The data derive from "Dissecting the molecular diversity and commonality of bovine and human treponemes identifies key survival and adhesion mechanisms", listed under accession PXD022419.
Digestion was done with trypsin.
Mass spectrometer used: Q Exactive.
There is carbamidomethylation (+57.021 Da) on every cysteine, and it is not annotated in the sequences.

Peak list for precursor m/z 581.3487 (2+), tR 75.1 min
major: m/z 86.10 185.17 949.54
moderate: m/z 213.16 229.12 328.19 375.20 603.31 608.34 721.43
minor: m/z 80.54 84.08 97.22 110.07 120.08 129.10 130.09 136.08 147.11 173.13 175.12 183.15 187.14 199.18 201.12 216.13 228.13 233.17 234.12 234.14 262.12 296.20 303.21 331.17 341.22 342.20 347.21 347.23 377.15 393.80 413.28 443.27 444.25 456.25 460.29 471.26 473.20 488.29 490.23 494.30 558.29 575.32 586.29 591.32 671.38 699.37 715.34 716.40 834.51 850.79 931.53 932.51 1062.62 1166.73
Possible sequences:
- VIDLLNFISK, probability 99%
Monoisotopic mass: 1160.6805 Da
Error: +2.0 ppm
Intensity explained: 82%
Bond coverage: 9 of 9
Peak identities: 147.11 is y1, 234.14 is y2, 347.23 is y3, 494.30 is y4, 608.34 is y5, 721.43 is y6, 834.51 is y7, 949.54 is y8, 1062.62 is y9, 213.16 is b2, 328.19 is b3, 129.10 is y1-H2O, 130.09 is y1-NH3, 216.13 is y2-H2O, 591.32 is y5-NH3, 931.53 is y8-H2O, 932.51 is y8-NH3, 185.17 is a2, 173.13 is internal IS-CO, 201.12 is internal IS, 228.13 is internal LN, 229.12 is internal ID, 234.12 is internal NF-CO, 262.12 is internal NF, 341.22 is internal LLN, 342.20 is internal IDL, 375.20 is internal LNF, 456.25 is internal DLLN, 488.29 is internal LLNF, 84.08 is imm K-NH3, 86.10 is imm L/I, 120.08 is imm F